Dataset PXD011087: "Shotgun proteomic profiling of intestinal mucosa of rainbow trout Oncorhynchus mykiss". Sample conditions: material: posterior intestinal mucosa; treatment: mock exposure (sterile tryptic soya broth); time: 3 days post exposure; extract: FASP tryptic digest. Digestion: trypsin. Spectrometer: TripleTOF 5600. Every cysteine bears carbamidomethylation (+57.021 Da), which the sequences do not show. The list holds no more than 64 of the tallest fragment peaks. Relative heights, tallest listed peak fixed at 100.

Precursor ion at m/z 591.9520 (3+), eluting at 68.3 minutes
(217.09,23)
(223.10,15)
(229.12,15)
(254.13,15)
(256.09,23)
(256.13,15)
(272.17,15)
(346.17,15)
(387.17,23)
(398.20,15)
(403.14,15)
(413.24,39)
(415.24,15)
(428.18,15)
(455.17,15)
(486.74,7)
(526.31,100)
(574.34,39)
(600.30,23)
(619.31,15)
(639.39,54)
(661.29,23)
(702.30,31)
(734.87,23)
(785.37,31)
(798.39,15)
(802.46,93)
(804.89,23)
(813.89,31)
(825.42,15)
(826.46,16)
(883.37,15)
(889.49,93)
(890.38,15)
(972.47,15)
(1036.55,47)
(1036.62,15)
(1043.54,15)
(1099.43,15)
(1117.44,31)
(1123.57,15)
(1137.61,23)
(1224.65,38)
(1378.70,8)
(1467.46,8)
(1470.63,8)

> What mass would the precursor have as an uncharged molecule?
First m/z − 1.00728, then × 3: 1772.834 Da.

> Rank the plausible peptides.
FGTDESTFSYILTHR
Conf.: confident, 99%
Other contenders: none

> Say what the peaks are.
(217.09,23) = none
(223.10,15) = none
(229.12,15) = none
(254.13,15) = none
(256.09,23) = none
(256.13,15) = none
(272.17,15) = none
(346.17,15) = none
(387.17,23) = none
(398.20,15) = none
(403.14,15) = none
(413.24,39) = none
(415.24,15) = none
(428.18,15) = none
(455.17,15) = none
(486.74,7) = none
(526.31,100) = y4
(574.34,39) = none
(600.30,23) = none
(619.31,15) = none
(639.39,54) = y5
(661.29,23) = none
(702.30,31) = none
(734.87,23) = y12^2
(785.37,31) = y13^2
(798.39,15) = none
(802.46,93) = y6
(804.89,23) = y14-H2O^2
(813.89,31) = y14^2
(825.42,15) = none
(826.46,16) = none
(883.37,15) = none
(889.49,93) = y7
(890.38,15) = none
(972.47,15) = none
(1036.55,47) = y8
(1036.62,15) = none
(1043.54,15) = none
(1099.43,15) = none
(1117.44,31) = b10-H2O
(1123.57,15) = none
(1137.61,23) = y9
(1224.65,38) = y10
(1378.70,8) = none
(1467.46,8) = none
(1470.63,8) = none

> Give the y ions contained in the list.
y4, y5, y6, y7, y8, y9, y10, y12, y13 and y14.

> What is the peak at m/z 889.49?
m/z 889.49, ion y7, the last 7 residues (SYILTHR), charge 1+.